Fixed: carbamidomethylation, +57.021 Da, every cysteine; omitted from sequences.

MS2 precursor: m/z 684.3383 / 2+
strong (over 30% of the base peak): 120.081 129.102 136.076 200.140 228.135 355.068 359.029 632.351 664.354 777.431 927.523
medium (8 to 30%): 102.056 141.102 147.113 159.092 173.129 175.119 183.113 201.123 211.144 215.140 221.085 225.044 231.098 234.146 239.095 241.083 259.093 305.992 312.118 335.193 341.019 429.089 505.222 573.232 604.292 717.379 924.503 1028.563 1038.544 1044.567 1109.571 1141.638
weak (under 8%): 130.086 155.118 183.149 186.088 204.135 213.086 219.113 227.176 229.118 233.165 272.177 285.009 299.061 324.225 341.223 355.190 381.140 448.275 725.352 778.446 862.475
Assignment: EEANFLSELTSK [confident, 99%]
Modifications: none
Calculated mass: 1366.6616 Da
Bond coverage: 9 of 11
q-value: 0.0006
Precursor neutral mass: 1366.662 Da
Marked peaks:
664.35: y6
777.43: y7
120.08: imm. F
129.10: y1-H2O
147.11: y1
231.10: a2
241.08: b2-H2O
234.15: y2
573.23: b5-H2O
924.50: y8
335.19: y3
259.09: b2
1038.54: y9
1109.57: y10
312.12: b3-H2O
102.06: a1
130.09: y1-NH3
448.28: y4

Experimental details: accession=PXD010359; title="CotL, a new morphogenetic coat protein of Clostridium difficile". Taxonomy: Clostridioides difficile 630. Sample details: strain: 630; material: spores; extract: total spore proteins, urea 8 M. Digested with trypsin. Fragmentation: HCD; instrument: Q Exactive HF.